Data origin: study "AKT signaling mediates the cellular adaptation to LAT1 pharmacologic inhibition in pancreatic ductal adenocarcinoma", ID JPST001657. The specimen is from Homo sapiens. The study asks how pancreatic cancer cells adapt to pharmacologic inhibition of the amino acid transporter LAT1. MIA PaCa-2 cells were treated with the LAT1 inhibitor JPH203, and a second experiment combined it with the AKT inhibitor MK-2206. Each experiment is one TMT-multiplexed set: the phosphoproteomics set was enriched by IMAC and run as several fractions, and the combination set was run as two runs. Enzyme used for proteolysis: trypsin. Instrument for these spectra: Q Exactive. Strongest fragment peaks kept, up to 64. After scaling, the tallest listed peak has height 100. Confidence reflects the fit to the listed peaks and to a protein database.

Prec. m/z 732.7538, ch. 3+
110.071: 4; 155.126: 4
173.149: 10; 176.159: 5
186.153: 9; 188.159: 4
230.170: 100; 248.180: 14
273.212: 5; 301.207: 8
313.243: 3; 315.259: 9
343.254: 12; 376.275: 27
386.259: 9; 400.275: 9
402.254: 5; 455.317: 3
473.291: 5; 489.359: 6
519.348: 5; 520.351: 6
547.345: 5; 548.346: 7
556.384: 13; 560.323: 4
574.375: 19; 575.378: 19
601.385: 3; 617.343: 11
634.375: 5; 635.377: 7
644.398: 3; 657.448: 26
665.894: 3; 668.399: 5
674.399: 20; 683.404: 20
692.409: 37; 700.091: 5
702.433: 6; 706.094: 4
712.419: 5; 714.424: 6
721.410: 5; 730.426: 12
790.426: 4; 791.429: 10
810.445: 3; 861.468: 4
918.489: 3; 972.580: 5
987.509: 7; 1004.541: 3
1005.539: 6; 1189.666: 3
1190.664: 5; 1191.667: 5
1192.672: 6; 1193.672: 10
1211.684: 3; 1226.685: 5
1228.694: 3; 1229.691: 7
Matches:
- [+229.1629]-ATASGIMGS[+79.9663]PK[+229.1629]PAIK[+229.1629], probability 99%
Modifications: a TMT 6/10/11-plex tag on the N-terminus, phosphorylation on S9, a TMT 6/10/11-plex tag on K11 and a TMT 6/10/11-plex tag on K15
Molecular formula: C86[13C]12H170N20[15N]3O28PS
Mass error: +1.7 ppm
Backbone bonds with an ion: 12 of 14
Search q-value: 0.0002
Source protein: Protein MCM10 homolog (MCM10, Q7L590)
Taxon: Homo sapiens
Residues whose order the peaks leave open: P10-K11, P12-A13
Peaks accounted for: {"tag ion": 230.170, "y1": 376.275, "y4": 657.448, "y6 2+": 556.384, "b6": 730.426, "b5": 617.343, "b1": 301.207, "b9-H3PO4": 987.509, "y2": 489.359, "a6": 702.433, "prec-H3PO4 3+": 700.091, "y8 2+": 668.399, "b3": 473.291, "b11-H3PO4 2+": 721.410, "b2": 402.254, "b6-H2O": 712.419, "a1": 273.212, "b7": 861.468, "b4": 560.323, "y11-NH3 2+": 810.445, "b8": 918.489}